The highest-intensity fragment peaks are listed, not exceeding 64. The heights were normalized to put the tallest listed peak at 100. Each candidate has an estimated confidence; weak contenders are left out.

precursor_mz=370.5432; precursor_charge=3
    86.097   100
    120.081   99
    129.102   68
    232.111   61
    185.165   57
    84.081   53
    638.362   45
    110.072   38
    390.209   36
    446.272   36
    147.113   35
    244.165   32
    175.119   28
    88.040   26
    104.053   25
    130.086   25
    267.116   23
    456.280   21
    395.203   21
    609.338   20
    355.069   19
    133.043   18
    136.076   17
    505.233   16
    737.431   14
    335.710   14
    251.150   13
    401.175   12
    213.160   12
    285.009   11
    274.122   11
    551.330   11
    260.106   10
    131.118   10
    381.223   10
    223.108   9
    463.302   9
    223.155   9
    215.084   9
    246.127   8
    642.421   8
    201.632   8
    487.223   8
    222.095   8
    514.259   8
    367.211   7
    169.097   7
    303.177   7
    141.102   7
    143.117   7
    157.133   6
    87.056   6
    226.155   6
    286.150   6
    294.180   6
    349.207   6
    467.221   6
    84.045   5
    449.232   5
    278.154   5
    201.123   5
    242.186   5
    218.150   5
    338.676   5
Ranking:
1. VLC(cam)VSGIHPK, probability 99%
Explained intensity: 44%
Cleavages seen: 7 of 9
Precursor neutral mass: 1108.608 Da
Order not shown by the fragments: V1-L2, G6-I7
Fragment ions:
imm(K-NH3)	84.081
imm(L/I)	86.097
imm(H)	110.072
y1-H2O	129.102
y1-NH3	130.086
imm(C(cam))	133.043
y1	147.113
a2	185.165
b2	213.160
y2-H2O	226.155
y2	244.165
y3	381.223
int(SGIH)	395.203
y8²⁺	449.232
y5	551.330
y6	638.362
y7	737.431

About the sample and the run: Species of origin: Nasonia vitripennis. Enzymatic digestion was performed using trypsin. Spectra from Q Exactive HF.